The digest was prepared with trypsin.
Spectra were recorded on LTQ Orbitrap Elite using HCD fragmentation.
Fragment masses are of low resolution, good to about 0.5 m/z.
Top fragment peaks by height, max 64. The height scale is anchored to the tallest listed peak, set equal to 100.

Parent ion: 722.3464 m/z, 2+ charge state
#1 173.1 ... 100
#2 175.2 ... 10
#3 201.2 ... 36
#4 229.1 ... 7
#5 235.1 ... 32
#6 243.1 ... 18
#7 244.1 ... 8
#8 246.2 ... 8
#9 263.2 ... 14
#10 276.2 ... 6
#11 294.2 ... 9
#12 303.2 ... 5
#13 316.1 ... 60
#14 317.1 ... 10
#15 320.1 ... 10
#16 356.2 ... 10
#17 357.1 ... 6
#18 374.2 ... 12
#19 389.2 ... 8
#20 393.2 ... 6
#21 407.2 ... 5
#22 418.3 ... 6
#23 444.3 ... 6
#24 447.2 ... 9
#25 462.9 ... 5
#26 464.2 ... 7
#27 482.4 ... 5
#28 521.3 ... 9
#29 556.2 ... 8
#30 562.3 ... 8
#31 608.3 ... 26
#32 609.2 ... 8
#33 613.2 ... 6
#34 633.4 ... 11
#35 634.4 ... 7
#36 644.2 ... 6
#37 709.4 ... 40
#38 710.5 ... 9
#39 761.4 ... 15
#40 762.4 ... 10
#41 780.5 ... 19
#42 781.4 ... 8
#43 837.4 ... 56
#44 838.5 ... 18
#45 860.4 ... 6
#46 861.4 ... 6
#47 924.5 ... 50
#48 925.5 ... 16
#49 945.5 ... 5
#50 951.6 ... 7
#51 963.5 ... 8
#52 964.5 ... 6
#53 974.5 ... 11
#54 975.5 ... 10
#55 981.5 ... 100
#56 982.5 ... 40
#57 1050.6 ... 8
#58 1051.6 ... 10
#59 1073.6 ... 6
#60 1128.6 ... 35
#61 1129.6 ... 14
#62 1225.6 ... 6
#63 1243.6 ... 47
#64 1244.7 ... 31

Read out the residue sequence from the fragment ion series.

The precursor m/z of 722.3464 at charge 2+ translates to a neutral mass of 1442.678 Da.

Here is the y series, read from the C-terminus and starting from water plus a proton (19.018):
y1 175.2: +156.2 = R
y2 246.2: +71.0 = A
y3 374.2: +128.0 = K/Q
y4 521.3: +147.1 = F
y5 608.3: +87.0 = S
y6 709.4: +101.1 = T
y7 780.5: +71.1 = A
y8 837.4: +56.9 = G
y9 924.5: +87.1 = S
y10 981.5: +57.0 = G
y11 1128.6: +147.1 = F
y12 1243.6: +115.0 = D
How far from the last y ion to MH+? 200.1 = tentatively A + E, or C + P, or L/I + S, or T + V, order unknown

b ions, from the N-terminus, starting at a proton (1.007):
b2 201.2: +200.2 = tentatively A + E, or C + P, or L/I + S, or T + V, order unknown
b3 316.1: +114.9 = D

From these steps alone: [200.2 Da]DFGSGATSF(K/Q)AR.

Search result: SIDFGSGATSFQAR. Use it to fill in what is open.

- SI: calculated 200.116, observed 200.2
Whole peptide: calculated 1442.679 Da, measured 1442.678.

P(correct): 0.99
Peak labels:
* 173.1 = a2+
* 175.2 = y1+
* 201.2 = b2+
* 229.1 = y2-NH3+
* 246.2 = y2+
* 316.1 = b3+
* 356.2 = y3-H2O+
* 374.2 = y3+
* 462.9 = y9++
* 482.4 = y10-H2O++
* 521.3 = y4+
* 608.3 = y5+
* 609.2 = y5+ iso1
* 709.4 = y6+
* 710.5 = y6+ iso1
* 780.5 = y7+
* 781.4 = y7+ iso1
* 837.4 = y8+
* 838.5 = y8+ iso1
* 924.5 = y9+
* 925.5 = y9+ iso1
* 963.5 = y10-H2O+
* 981.5 = y10+
* 982.5 = y10+ iso1
* 1128.6 = y11+
* 1129.6 = y11+ iso1
* 1225.6 = y12-H2O+
* 1243.6 = y12+
* 1244.7 = y12+ iso1